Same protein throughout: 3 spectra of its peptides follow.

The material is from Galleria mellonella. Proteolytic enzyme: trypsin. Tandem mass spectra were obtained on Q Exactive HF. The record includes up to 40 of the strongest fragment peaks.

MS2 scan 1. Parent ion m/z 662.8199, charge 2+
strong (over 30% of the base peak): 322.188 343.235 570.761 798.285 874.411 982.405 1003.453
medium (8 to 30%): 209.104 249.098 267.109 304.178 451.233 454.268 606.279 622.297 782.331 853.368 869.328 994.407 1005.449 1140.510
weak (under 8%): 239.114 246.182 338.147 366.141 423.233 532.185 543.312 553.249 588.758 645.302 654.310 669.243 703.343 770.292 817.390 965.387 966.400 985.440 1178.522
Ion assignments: y2 = 246.182; y3 = 343.235; y5 = 543.312; y6 = 703.343; y7 = 817.390; y8 = 874.411; y9 = 1003.453; y10 = 1140.510; y10^2 = 570.761; y11^2 = 606.279; b3 = 322.188; b4 = 451.233; b6 = 622.297; b7 = 782.331; b8 = 853.368; b9 = 982.405; b11 = 1178.522; y4-H2O = 454.268; y9-H2O = 985.440; b3-H2O = 304.178; b9-NH3 = 965.387; p-NH3^2 = 654.310; int AH = 209.104; int HE-CO = 239.114; int HE-H2O = 249.098; int HE = 267.109; int AHE = 338.147
Match: LAHEGNC[+57.0215]AEPVK
ID confidence: firm
Alternative assignments: nothing close

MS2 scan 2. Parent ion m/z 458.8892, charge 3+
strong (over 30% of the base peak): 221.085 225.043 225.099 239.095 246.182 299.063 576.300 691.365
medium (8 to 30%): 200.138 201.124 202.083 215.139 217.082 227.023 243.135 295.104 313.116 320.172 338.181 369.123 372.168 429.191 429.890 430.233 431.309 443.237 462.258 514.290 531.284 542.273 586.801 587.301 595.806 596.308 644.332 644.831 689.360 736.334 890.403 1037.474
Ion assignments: y2 = 246.182; y4 = 462.258; y5 = 576.300; y6 = 736.334; y8 = 890.403; y9 = 1037.474; b2 = 201.124; b3 = 338.181; b5 = 542.273; b6^2 = 320.172; int SHF = 372.168; int SHFG = 429.191
Match: ISHFGPC[+57.0215]NSEVK
ID confidence: firm
Alternative assignments: nothing close

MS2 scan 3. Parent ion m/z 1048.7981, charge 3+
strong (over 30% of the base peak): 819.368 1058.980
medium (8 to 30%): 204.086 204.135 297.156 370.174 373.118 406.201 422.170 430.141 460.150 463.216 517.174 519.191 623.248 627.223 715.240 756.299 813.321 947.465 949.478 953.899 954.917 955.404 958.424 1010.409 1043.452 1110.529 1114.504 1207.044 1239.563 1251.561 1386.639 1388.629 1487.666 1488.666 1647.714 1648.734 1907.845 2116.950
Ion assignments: y2 = 204.135; y5 = 463.216; y6 = 623.248; y8 = 819.368; y9 = 947.465; y10 = 1110.529; y11 = 1239.563; y12 = 1386.639; y14 = 1647.714; y16^2 = 953.899; y18 = 2116.950; y18^2 = 1058.980; y21^2 = 1207.044; b4 = 370.174; y19-NH3^2 = 1114.504; b6-H2O = 627.223; b7-NH3 = 715.240; b10-H2O = 1010.409; int PAQ = 297.156; int PC[+57.0215]D = 373.118; int GPC[+57.0215]D = 430.141; int PC[+57.0215]DS = 460.150
Match: QSGPC[+57.0215]DSPAQPIC[+57.0215]VC[+57.0215]TFEYKPVC[+57.0215]GSDGK
ID confidence: firm
Alternative assignments: nothing close

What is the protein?
Serine protease inhibitor dipetalogastin-like (LOC113516003, A0A6J1WUP5).

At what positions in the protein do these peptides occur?
QSGPCDSPAQPICVCTFEYKPVCGSDGK (59-86), LAHEGNCAEPVK (102-113), ISHFGPCNSEVK (155-166).

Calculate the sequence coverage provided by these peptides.
52 of 219 residues (24%).